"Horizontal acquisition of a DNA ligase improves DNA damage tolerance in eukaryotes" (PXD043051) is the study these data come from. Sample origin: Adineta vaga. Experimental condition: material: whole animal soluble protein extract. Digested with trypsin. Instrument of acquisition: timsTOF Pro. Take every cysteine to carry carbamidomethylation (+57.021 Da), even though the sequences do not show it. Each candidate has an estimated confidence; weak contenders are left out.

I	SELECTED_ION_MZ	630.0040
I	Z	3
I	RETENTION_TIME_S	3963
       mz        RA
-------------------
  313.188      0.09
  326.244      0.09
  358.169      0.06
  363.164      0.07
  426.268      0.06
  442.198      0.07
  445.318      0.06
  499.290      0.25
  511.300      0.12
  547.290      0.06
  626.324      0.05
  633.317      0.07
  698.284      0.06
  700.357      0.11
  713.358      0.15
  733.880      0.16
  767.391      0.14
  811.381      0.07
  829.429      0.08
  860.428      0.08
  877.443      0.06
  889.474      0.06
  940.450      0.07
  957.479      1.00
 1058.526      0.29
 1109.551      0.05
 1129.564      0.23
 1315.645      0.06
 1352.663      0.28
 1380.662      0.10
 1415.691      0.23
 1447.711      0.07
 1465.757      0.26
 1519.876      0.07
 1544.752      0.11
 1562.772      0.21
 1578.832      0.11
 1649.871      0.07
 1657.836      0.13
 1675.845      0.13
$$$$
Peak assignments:
713.358  y6
860.428  y7
957.479  y8
1058.526  y9
1129.564  y10
1415.691  y13
1562.772  y14
1675.845  y15
326.244  b3
940.450  y8-NH3
1544.752  y14-H2O
1657.836  y15-H2O
358.169  int(TNAA)
363.164  int(FTN)
Candidate peptides:
1. VLLFTNAATPFNDHSLK [99%]
Mods: none
Molecular formula: C87H134N22O25
Calculated monoisotopic mass: 1886.9890 Da
Intensity explained: 52%
Backbone bonds with an ion: 8 of 16
Observed mass: 1886.990 Da
Stretches of unproven order: V1-L2, T5-A7, N12-K17